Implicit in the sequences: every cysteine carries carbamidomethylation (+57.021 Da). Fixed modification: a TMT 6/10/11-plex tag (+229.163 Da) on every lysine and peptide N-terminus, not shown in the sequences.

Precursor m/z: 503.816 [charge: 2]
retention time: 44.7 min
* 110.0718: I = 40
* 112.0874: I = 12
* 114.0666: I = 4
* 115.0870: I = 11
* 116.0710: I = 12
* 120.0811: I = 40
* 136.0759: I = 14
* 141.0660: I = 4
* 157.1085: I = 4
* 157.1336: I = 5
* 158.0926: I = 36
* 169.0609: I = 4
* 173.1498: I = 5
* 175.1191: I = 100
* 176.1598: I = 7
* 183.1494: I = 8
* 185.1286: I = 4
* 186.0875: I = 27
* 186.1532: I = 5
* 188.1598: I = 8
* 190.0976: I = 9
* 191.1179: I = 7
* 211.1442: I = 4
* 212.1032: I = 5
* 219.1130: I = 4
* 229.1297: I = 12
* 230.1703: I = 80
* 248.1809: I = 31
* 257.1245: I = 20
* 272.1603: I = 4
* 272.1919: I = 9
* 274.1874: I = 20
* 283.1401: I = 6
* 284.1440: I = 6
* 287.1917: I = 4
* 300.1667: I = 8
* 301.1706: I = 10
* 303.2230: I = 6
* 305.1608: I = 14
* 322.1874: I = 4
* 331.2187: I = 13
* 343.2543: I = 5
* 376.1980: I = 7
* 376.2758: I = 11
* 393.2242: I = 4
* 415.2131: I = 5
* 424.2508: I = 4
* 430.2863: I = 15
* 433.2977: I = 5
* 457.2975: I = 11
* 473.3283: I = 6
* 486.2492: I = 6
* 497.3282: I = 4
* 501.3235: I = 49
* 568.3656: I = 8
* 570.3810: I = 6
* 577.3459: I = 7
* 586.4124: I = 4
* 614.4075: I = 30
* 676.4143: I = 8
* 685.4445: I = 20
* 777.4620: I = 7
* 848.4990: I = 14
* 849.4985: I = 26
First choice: TVAIAFR
Estimated confidence: 99%
Mods: only the fixed ones | Theoretical neutral mass: 1005.6174 Da | Bond coverage: 6 of 6 | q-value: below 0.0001 | Protein's organism: Synechococcus elongatus | Observed mass: 1005.617 Da
Assignments:
* 110.0718: I = 40 ?
* 112.0874: I = 12 R-NH3 immonium
* 114.0666: I = 4 ?
* 115.0870: I = 11 ?
* 116.0710: I = 12 ?
* 120.0811: I = 40 F immonium
* 136.0759: I = 14 ?
* 141.0660: I = 4 ?
* 157.1085: I = 4 y1-H2O
* 157.1336: I = 5 internal AI-CO
* 158.0926: I = 36 y1-NH3
* 169.0609: I = 4 ?
* 173.1498: I = 5 ?
* 175.1191: I = 100 y1
* 176.1598: I = 7 ?
* 183.1494: I = 8 ?
* 185.1286: I = 4 internal AI
* 186.0875: I = 27 ?
* 186.1532: I = 5 ?
* 188.1598: I = 8 ?
* 190.0976: I = 9 ?
* 191.1179: I = 7 internal AF-CO
* 211.1442: I = 4 ?
* 212.1032: I = 5 ?
* 219.1130: I = 4 internal AF
* 229.1297: I = 12 ?
* 230.1703: I = 80 tag ion
* 248.1809: I = 31 ?
* 257.1245: I = 20 ?
* 272.1603: I = 4 ?
* 272.1919: I = 9 ?
* 274.1874: I = 20 ?
* 283.1401: I = 6 ?
* 284.1440: I = 6 ?
* 287.1917: I = 4 ?
* 300.1667: I = 8 ?
* 301.1706: I = 10 ?
* 303.2230: I = 6 a1
* 305.1608: I = 14 y2-NH3
* 322.1874: I = 4 y2
* 331.2187: I = 13 b1
* 343.2543: I = 5 ?
* 376.1980: I = 7 y3-NH3
* 376.2758: I = 11 ?
* 393.2242: I = 4 y3
* 415.2131: I = 5 ?
* 424.2508: I = 4 ?
* 430.2863: I = 15 b2
* 433.2977: I = 5 ?
* 457.2975: I = 11 ?
* 473.3283: I = 6 a3
* 486.2492: I = 6 ?
* 497.3282: I = 4 ?
* 501.3235: I = 49 b3
* 568.3656: I = 8 ?
* 570.3810: I = 6 ?
* 577.3459: I = 7 y5
* 586.4124: I = 4 a4
* 614.4075: I = 30 b4
* 676.4143: I = 8 y6
* 685.4445: I = 20 b5
* 777.4620: I = 7 ?
* 848.4990: I = 14 ?
* 849.4985: I = 26 ?

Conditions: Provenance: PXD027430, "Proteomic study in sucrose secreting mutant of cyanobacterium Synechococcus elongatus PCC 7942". Sample from Synechococcus elongatus PCC 7942 = FACHB-805. Experimental condition: strain: PCC 7942. Proteins were cut into peptides with trypsin. Instrument | Q Exactive HF.